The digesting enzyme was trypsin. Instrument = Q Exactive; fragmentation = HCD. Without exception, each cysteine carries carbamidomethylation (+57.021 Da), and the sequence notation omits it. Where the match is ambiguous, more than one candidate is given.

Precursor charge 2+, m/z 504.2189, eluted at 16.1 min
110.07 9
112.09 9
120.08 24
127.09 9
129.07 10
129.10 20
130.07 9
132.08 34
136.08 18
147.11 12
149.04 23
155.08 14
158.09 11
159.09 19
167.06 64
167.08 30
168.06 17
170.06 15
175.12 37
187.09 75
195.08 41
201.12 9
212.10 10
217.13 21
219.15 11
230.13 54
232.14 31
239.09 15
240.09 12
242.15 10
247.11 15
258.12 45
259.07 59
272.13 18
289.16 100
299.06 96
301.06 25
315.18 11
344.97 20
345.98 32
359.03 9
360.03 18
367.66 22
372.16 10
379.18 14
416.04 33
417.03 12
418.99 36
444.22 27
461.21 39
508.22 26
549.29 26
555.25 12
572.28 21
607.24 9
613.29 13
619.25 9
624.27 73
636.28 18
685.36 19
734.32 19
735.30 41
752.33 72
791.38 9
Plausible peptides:
  (-17.03)-QM(+15.99)LQEM(+15.99)GR | 90%
Modifications: cyclisation to pyroglutamate on the N-terminus, oxidation on M2 and oxidation on M6; Formula: C39H66N12O15S2; Monoisotopic mass: 1006.4212 Da; Matched intensity: 17%; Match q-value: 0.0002
Fragment matches: {"immonium R-NH3": 112.09, "y1-NH3": 158.09, "y1": 175.12, "b2-CH4SO": 195.08, "y2": 232.14, "b2": 259.07, "b3": 372.16, "y3": 379.18, "y4": 508.22, "y5-NH3": 619.25, "y5": 636.28, "y6-CH4SO": 685.36}